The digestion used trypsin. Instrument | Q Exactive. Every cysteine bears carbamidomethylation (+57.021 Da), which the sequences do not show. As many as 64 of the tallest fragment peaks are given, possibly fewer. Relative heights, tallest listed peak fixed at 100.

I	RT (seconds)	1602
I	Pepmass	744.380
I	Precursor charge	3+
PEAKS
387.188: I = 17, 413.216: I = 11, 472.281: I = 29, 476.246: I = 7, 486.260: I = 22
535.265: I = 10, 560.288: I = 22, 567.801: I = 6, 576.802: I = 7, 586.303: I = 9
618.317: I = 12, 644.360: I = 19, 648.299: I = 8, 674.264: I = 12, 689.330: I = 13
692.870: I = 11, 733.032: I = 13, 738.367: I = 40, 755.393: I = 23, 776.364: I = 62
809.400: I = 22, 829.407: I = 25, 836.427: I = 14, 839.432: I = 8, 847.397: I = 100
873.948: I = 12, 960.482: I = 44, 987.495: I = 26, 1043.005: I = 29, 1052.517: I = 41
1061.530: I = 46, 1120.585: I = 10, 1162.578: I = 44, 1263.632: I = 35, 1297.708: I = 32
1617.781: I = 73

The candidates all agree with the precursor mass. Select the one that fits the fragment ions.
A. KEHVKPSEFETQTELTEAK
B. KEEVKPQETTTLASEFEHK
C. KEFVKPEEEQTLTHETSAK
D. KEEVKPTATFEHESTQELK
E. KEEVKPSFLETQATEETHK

KEEVKPQETTTLASEFEHK, choice B. Ion matches (b and y): 2 for A, 17 for B, 4 for C, 6 for D and 6 for E.

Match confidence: confident
Fragment assignments:
mz,ion
413.216,y3
560.288,y4
689.330,y5
776.364,y6
847.397,y7
960.482,y8
1061.530,y9
1162.578,y10
1263.632,y11
1617.781,y14
809.400,y14++
987.495,y17++
387.188,b3
486.260,b4
692.870,b12++
836.427,b15++
1043.005,b18++
476.246,b8-NH3++
1052.517,b9-NH3
576.802,b10-H2O++
738.367,p-H2O+++